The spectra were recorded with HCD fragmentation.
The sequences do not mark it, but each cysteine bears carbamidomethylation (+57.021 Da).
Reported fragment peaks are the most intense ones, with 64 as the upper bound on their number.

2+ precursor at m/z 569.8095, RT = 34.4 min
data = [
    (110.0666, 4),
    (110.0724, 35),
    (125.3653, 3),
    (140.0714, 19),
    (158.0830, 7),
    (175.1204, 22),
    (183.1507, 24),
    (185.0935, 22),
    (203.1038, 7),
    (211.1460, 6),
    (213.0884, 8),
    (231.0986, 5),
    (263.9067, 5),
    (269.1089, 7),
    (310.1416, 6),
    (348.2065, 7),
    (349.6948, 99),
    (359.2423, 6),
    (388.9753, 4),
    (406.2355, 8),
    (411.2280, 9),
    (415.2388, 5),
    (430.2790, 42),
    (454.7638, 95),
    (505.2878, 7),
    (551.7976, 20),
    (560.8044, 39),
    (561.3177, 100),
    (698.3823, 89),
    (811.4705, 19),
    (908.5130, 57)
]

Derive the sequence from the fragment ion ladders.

Converting the precursor at m/z 569.8095 (2+) to neutral mass gives 1137.604 Da.

The y ions, taken from the C-terminus, build up from water plus a proton (19.018):
y1 175.1204: +156.1026 = R
y3 359.2423: +184.1219 = a gap consistent with A + L/I
y4 430.2790: +71.0367 = A
y5 561.3177: +131.0387 = M
y6 698.3823: +137.0646 = H
y7 811.4705: +113.0882 = L/I
y8 908.5130: +97.0425 = P
Beyond the last y ion, up to the whole peptide (MH+): 230.10 = a gap consistent with E + T, or M + V

The steps fix [gap 230.10]PLHMA[gap 184.1219]R, where a mass stands for residues that they leave open. Any L could be I.

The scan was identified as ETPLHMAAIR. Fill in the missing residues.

- ET: calculated 230.090, observed 230.10
- AI: calculated 184.121, observed 184.1219
The whole peptide comes to 1137.596 Da, against 1137.604 measured.

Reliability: 0.99
Peak annotations: 110.0724: imm H | 175.1204: y1 | 183.1507: int(PL-CO) | 203.1038: a2 | 211.1460: int(PL) | 213.0884: b2-H2O | 231.0986: b2 | 269.1089: int(HM) | 310.1416: b3-H2O | 348.2065: int(PLH) | 349.6948: y6²⁺ | 359.2423: y3 | 406.2355: y7²⁺ | 430.2790: y4 | 454.7638: y8²⁺ | 505.2878: y9²⁺ | 560.8044: p-H2O²⁺ | 561.3177: y5 | 698.3823: y6 | 811.4705: y7 | 908.5130: y8